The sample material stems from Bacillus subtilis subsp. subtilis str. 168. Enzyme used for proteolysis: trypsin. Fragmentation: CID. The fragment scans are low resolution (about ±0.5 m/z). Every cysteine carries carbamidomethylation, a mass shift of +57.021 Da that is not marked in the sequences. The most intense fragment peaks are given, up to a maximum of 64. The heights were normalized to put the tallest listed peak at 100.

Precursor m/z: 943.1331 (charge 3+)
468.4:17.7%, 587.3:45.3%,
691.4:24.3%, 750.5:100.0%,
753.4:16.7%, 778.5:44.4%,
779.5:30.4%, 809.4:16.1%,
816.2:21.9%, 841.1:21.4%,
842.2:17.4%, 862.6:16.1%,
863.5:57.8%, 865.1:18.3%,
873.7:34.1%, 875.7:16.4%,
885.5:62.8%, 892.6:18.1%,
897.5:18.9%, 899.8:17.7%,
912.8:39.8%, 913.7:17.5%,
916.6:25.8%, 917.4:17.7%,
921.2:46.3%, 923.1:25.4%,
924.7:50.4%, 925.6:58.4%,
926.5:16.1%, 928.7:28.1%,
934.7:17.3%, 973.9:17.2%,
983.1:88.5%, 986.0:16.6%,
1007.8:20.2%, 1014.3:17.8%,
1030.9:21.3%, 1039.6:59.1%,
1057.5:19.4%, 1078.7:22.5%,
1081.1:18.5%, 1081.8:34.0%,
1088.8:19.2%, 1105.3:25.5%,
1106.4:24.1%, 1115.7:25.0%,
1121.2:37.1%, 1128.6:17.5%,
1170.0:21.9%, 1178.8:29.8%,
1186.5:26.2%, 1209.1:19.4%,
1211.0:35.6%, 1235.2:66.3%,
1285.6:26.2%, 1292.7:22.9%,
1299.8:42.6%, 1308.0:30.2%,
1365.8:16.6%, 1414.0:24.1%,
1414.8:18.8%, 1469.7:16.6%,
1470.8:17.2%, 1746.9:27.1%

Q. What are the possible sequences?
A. NVLGDCLLTEALNGFEFALYDIDPK
Assignment confidence: high

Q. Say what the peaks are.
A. 587.3 (y5+) | 750.5 (y6+) | 809.4 (b15++) | 863.5 (y7+) | 865.1 (b16-H2O++) | 873.7 (b16++) | 885.5 (b8+) | 916.6 (y8-H2O+) | 917.4 (y8-H2O+ isotope) | 921.2 (y16++) | 934.7 (y8+) | 983.1 (b18++) | 1039.6 (b19++) | 1081.8 (y9+) | 1115.7 (b10+) | 1121.2 (b20++) | 1178.8 (b21++) | 1186.5 (b11+) | 1211.0 (y10+) | 1235.2 (b22++) | 1292.7 (b23++) | 1299.8 (b12+) | 1308.0 (y23++) | 1414.0 (b13+) | 1470.8 (b14+) | 1746.9 (b16+)

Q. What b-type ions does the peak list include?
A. b8, b10, b11, b12, b13, b14, b15, b16, b18, b19, b20, b21, b22 and b23.

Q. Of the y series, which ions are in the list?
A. y5, y6, y7, y8, y9, y10, y16 and y23.

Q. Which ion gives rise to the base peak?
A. m/z 750.5 = y6+; the last 6 residues (YDIDPK), charge 1+.

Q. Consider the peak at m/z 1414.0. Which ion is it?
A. Peak m/z 1414.0 -> b13+: the first 13 residues (NVLGDCLLTEALN), charge 1+.